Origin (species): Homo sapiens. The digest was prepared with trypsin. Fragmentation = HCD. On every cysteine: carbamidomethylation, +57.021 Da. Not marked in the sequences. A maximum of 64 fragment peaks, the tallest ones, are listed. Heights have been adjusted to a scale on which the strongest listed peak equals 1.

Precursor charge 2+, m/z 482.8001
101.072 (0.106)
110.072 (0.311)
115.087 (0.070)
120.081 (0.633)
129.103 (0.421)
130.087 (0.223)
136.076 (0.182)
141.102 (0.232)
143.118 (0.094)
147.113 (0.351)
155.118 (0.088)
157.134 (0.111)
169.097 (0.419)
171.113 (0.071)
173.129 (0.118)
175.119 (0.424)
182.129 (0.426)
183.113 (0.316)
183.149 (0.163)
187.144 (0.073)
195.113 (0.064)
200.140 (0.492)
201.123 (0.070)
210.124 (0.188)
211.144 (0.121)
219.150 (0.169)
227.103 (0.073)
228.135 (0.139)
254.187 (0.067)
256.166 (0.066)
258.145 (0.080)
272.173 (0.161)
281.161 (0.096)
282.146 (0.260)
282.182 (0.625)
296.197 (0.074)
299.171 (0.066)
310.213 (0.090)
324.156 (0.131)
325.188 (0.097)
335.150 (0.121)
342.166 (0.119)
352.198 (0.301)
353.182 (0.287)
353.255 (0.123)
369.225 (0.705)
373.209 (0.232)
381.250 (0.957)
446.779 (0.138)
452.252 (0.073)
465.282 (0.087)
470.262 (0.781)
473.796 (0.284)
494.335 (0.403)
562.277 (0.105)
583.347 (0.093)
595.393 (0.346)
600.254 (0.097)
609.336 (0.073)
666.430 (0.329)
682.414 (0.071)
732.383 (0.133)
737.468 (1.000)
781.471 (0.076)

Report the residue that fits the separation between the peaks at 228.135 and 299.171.
The residue matching the gap of 71.036 is alanine (A), residue mass 71.037.

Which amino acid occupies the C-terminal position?
Arginine [R].

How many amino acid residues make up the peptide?
The peptide is 9 residues long.

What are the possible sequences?
#1 QVAALLPPR [99%]

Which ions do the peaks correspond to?
mz,ion
737.468,y7
369.225,y3
200.140,a2
175.119,y1
595.393,y5
666.430,y6
352.198,b4-H2O
353.182,b4-NH3
473.796,parent-H2O^2
282.146,b3-NH3
210.124,b2-H2O
272.173,y2
228.135,b2
101.072,a1
281.161,b3-H2O
465.282,b5-H2O
299.171,b3
256.166,int AAL

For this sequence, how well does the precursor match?
The m/z should be 482.8006 in theory, so the error is -0.9 ppm.

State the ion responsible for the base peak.
The ion observed at m/z 737.468 is y7. It represents the last 7 residues (AALLPPR), charge 1+.

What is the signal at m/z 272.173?
The peak at m/z 272.173 belongs to y2, i.e. the last 2 residues (PR), charge 1+.